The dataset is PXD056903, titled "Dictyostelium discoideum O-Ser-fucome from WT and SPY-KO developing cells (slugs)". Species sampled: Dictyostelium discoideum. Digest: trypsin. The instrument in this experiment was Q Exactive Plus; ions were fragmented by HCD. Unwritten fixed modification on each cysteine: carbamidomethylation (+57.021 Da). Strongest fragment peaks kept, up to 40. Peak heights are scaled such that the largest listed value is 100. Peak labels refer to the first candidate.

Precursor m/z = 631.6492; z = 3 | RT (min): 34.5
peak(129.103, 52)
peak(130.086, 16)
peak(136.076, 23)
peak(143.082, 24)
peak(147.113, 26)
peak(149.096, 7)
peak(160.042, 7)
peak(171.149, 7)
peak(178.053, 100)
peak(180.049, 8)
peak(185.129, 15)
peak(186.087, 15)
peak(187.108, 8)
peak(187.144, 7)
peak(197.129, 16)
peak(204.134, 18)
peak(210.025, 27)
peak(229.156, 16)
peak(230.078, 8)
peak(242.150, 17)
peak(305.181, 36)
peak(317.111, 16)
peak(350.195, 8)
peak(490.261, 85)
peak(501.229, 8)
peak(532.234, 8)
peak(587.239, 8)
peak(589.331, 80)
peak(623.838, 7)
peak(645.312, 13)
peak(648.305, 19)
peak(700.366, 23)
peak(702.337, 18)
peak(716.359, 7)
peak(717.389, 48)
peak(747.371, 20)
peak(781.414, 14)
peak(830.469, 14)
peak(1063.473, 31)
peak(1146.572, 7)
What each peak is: 147.11 y1, 204.13 y2, 305.18 y3, 490.26 y5, 589.33 y6, 717.39 y7, 830.47 y8, 1146.57 y11, 143.08 b2, 242.15 b3, 501.23 b6, 648.31 b7, 747.37 b8, 1063.47 b11, 129.10 y1-H2O, 130.09 y1-NH3, 187.11 y2-NH3, 700.37 y7-NH3, 350.20 y7-H2O²⁺, 716.36 y14-H2O²⁺, 186.09 GQ internal, 230.08 ND internal, 317.11 SND internal
Peptide: AAVDSGFVSNDLQVGQTGK
Certainty: 0.99
Calculated mass: 1891.9276 Da
Share of listed intensity explained: 66%
Backbone bonds with an ion: 12 of 18
From protein: Electron transfer flavoprotein subunit alpha, mitochondrial (etfa, Q54FD7)
Protein positions: 271-289
Organism: Dictyostelium discoideum
Neutral mass: 1891.926 Da
Residues the ladder does not order: D4-G6, S9-D11, G15-Q16